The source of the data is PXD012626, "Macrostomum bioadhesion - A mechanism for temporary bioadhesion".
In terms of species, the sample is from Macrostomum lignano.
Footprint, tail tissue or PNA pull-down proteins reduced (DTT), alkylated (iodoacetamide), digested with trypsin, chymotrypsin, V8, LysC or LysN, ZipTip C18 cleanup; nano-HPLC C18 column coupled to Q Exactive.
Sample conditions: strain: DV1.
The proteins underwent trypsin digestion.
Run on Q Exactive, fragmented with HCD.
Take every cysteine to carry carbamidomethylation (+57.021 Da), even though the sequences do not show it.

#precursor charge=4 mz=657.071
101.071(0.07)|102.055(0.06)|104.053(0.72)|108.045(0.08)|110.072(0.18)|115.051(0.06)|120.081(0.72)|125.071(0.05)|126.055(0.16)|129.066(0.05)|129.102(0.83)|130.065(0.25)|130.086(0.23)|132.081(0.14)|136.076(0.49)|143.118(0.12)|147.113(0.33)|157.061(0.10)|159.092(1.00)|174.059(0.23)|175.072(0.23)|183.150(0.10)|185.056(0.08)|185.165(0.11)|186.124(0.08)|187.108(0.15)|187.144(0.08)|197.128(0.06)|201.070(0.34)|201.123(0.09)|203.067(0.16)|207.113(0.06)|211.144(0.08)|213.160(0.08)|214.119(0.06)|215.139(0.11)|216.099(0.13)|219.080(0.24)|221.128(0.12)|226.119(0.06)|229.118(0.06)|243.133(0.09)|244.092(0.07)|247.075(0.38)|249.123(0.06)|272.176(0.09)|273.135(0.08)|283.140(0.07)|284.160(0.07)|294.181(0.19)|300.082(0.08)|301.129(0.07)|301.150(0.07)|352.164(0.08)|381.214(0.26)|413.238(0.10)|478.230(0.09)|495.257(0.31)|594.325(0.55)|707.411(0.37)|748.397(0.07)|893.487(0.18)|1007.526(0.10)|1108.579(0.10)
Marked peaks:
- y(1) +K, 147.113
- y(2) +F, 294.181
- y(3) +S, 381.214
- y(4) +N, 495.257
- y(5) +V, 594.325
- y(6) +I, 707.411
- y(7) +W, 893.487
- y(8) +N, 1007.526
- y(9) +T, 1108.579
- b(2) +MD, 247.075
- y(1)-H2O, 129.102
- y(1)-NH3, 130.086
- y(4)-NH3, 478.230
- a(2), 219.080
- DS-CO internal, 175.072
- DS-H2O internal, 185.056
- IV-CO internal, 185.165
- GK internal, 186.124
- LT-CO internal, 187.144
- LT-H2O internal, 197.128
- ID-CO internal, 201.123
- DS internal, 203.067
- IV internal, 213.160
- VN internal, 214.119
- LT internal, 215.139
- TN internal, 216.099
- ID internal, 229.118
- EL internal, 243.133
- NE internal, 244.092
- NW-CO internal, 273.135
- VNS-H2O internal, 283.140
- NW internal, 301.129
- VNS internal, 301.150
- imm(E), 102.055
- imm(M), 104.053
- imm(F), 120.081
- imm(W), 159.092
Top candidate: MDSDGNGKIDKNELTNWIVNSFK (0.90)
Modified residues: none
Formula: C113H177N31O39S
Bonds covered: 10 of 22
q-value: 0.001
Protein: Reticulocalbin-3 (BOX15_Mlig024316g1, A0A267GP25)
Residues: 84-106
Protein's organism: Macrostomum lignano
Observed mass: 2624.255 Da